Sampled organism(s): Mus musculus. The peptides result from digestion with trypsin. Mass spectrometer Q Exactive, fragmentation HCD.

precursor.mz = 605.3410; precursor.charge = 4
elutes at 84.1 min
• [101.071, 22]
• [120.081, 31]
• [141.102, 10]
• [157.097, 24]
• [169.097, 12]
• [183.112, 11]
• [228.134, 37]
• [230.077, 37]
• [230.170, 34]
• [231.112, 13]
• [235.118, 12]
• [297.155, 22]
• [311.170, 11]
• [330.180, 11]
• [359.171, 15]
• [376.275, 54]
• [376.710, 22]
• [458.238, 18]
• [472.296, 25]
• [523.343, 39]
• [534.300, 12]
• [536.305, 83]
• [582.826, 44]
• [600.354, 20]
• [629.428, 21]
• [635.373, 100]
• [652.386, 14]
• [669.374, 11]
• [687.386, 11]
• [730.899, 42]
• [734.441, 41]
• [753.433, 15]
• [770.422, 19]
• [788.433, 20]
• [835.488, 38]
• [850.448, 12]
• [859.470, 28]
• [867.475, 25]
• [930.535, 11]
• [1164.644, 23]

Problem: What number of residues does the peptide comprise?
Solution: The peptide has 17 residues.

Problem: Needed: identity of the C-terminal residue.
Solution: Arginine, symbol R.

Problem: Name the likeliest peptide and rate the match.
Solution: [+229.1629]-LEQSTAVPAQPHWDK[+229.1629]PR, probability 0.90

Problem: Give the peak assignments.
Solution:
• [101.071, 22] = immonium Q
• [120.081, 31] = ?
• [141.102, 10] = ?
• [157.097, 24] = ?
• [169.097, 12] = ?
• [183.112, 11] = ?
• [228.134, 37] = ?
• [230.077, 37] = ?
• [230.170, 34] = whole tag
• [231.112, 13] = ?
• [235.118, 12] = ?
• [297.155, 22] = internal PAQ
• [311.170, 11] = ?
• [330.180, 11] = ?
• [359.171, 15] = ?
• [376.275, 54] = ?
• [376.710, 22] = ?
• [458.238, 18] = ?
• [472.296, 25] = b2
• [523.343, 39] = ?
• [534.300, 12] = y6(2+)
• [536.305, 83] = ?
• [582.826, 44] = y7(2+)
• [600.354, 20] = b3
• [629.428, 21] = y3
• [635.373, 100] = ?
• [652.386, 14] = ?
• [669.374, 11] = b4-H2O
• [687.386, 11] = b4
• [730.899, 42] = y10(2+)
• [734.441, 41] = ?
• [753.433, 15] = ?
• [770.422, 19] = b5-H2O
• [788.433, 20] = b5
• [835.488, 38] = ?
• [850.448, 12] = ?
• [859.470, 28] = b6
• [867.475, 25] = ?
• [930.535, 11] = y5
• [1164.644, 23] = y7

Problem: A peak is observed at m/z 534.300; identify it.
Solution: At m/z 534.300 the ion is y6(2+), which denotes the last 6 residues (HWDKPR), charge 2+.

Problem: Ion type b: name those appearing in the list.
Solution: b2, b3, b4, b5 and b6.